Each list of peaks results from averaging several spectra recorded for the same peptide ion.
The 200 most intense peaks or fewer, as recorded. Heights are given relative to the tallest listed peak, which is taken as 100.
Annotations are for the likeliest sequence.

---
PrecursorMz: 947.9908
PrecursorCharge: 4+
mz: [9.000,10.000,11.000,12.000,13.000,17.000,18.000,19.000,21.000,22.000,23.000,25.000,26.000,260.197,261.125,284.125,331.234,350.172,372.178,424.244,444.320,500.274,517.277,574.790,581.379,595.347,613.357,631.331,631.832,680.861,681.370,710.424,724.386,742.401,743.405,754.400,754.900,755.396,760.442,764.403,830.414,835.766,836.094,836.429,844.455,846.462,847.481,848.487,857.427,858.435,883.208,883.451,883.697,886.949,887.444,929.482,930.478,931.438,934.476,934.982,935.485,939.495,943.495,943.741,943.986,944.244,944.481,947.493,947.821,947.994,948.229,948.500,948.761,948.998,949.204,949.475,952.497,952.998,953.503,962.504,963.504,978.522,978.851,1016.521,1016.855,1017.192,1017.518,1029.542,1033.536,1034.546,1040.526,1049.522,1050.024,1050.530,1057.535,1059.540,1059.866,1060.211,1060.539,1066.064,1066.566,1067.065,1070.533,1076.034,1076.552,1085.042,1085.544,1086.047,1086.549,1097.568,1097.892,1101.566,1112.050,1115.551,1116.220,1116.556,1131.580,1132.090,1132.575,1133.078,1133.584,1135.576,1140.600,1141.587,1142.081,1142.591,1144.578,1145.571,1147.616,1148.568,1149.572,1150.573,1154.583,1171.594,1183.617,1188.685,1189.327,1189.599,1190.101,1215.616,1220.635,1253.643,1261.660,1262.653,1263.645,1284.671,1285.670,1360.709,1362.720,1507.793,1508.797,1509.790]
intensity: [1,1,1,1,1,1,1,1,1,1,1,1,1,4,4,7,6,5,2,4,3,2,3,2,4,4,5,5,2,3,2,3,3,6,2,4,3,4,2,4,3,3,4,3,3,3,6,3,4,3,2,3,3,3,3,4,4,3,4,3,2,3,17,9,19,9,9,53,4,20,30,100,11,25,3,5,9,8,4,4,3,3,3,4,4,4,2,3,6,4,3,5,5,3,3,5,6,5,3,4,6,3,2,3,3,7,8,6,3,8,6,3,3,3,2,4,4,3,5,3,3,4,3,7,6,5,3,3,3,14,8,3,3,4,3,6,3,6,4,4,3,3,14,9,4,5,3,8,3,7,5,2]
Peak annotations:
* 260.197 = y2
* 331.234 = y3
* 444.320 = y4
* 581.379 = y5
* 710.424 = y6
* 847.481 = y7
* 424.244 = y7(2+)
* 962.504 = y8
* 1033.536 = y9
* 517.277 = y9(2+)
* 1148.568 = y10
* 574.790 = y10(2+)
* 1261.660 = y11
* 631.331 = y11(2+)
* 1360.709 = y12
* 680.861 = y12(2+)
* 1507.793 = y13
* 754.400 = y13(2+)
* 846.462 = y15(2+)
* 952.497 = y17(2+)
* 1066.064 = y20(2+)
* 1131.580 = y21(2+)
* 835.766 = y23(3+)
* 1016.521 = y29(3+)
* 1059.540 = y30(3+)
* 1220.635 = y34(3+)
* 372.178 = b3
* 500.274 = b4
* 613.357 = b5
* 742.401 = b6
* 857.427 = b7
* 1057.535 = b9
* 1171.594 = b11
* 1284.671 = b12
* 764.403 = b14(2+)
* 886.949 = b17(2+)
* 943.495 = b18(2+)
* 1049.522 = b20(2+)
* 1085.042 = b21(2+)
* 1141.587 = b22(2+)
* 595.347 = b5-18
* 724.386 = b6-18
* 1040.526 = b9-17
* 755.396 = b14-18(2+)
* 934.476 = b18-18(2+)
* 1076.034 = b21-18(2+)
* 1132.575 = b22-18(2+)
* 1029.542 = a9
* 943.741 = p-17(4+)
* 947.994 = p(4+)
* 1263.645 = p(3+)
* 284.125 = int(PDA)
* 631.832 = y11(2+) iso1
* 681.370 = y12(2+) iso1
* 743.405 = b6 iso1
* 754.900 = y13(2+) iso1
* 836.094 = y23(3+) iso1
* 836.429 = y23(3+) iso2
* 848.487 = y7 iso1
* 858.435 = b7 iso1
* 887.444 = b17(2+) iso1
* 934.982 = b18-18(2+) iso1
* 935.485 = b18-18(2+) iso2
* 943.986 = p-17(4+) iso1
* 944.244 = p-17(4+) iso2
* 944.481 = p-17(4+) iso3
* 952.998 = y17(2+) iso1
* 953.503 = y17(2+) iso2
* 963.504 = y8 iso1
* 1016.855 = y29(3+) iso1
* 1017.192 = y29(3+) iso2
* 1017.518 = y29(3+) iso3
* 1034.546 = y9 iso1
* 1050.024 = b20(2+) iso1
* 1050.530 = b20(2+) iso2
* 1059.866 = y30(3+) iso1
* 1060.211 = y30(3+) iso2
* 1060.539 = y30(3+) iso3
* 1066.566 = y20(2+) iso1
* 1067.065 = y20(2+) iso2
* 1076.552 = b21-18(2+) iso1
* 1085.544 = b21(2+) iso1
* 1086.047 = b21(2+) iso2
* 1086.549 = b21(2+) iso3
* 1132.090 = y21(2+) iso1
* 1133.078 = b22-18(2+) iso1
* 1133.584 = b22-18(2+) iso2
* 1142.081 = b22(2+) iso1
* 1142.591 = b22(2+) iso2
* 1149.572 = y10 iso1
* 1150.573 = y10 iso2
* 1262.653 = y11 iso1
* 1285.670 = b12 iso1
* 1508.797 = y13 iso1
* 1509.790 = y13 iso2
Candidate: ELEKLEN[+0.9840]SLGGIKDMGGLPDALFVIDADHEHIAIK
Chance of being right: 99%
PTMs: deamidation on N7
Formula: C168H270N42O55S
Theoretical neutral mass: 3787.9342 Da
Explained intensity: 57%
Bond coverage: 27 of 34
From protein: Small ribosomal subunit protein uS2 (rpsB, P0A7V0)
Organism: Escherichia coli

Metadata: The material is from Escherichia coli. Precursors were fragmented using HCD.